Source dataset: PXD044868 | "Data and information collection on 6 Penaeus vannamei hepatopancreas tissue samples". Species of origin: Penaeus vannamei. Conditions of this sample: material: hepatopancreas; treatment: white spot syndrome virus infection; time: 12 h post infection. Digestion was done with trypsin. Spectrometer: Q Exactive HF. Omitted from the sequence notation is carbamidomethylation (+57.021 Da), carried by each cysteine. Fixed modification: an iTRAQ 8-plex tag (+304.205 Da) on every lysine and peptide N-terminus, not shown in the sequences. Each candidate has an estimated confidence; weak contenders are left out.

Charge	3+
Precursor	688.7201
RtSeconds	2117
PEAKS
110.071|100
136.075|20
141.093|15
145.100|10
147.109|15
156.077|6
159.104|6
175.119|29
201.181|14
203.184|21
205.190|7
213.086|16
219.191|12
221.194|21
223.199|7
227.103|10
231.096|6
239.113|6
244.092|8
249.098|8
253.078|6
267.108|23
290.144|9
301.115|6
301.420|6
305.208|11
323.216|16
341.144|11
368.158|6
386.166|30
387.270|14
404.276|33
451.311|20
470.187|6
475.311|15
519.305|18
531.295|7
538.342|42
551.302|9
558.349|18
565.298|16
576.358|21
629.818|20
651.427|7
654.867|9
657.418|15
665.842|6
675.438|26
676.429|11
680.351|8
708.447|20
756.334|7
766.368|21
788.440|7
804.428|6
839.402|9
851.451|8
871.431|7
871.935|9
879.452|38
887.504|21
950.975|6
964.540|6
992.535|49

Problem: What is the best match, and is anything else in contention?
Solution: VATVPDPENEGLSK
Match probability: 0.99

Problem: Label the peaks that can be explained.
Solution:
| m/z | ion |
|---|---|
| 305.208 | whole tag |
| 341.144 | int(PEN) |
| 404.276 | b1 |
| 451.311 | y1 |
| 475.311 | b2 |
| 538.342 | y2 |
| 558.349 | b3-H2O |
| 576.358 | b3 |
| 651.427 | y3 |
| 657.418 | b4-H2O |
| 708.447 | y4 |
| 887.504 | b6 |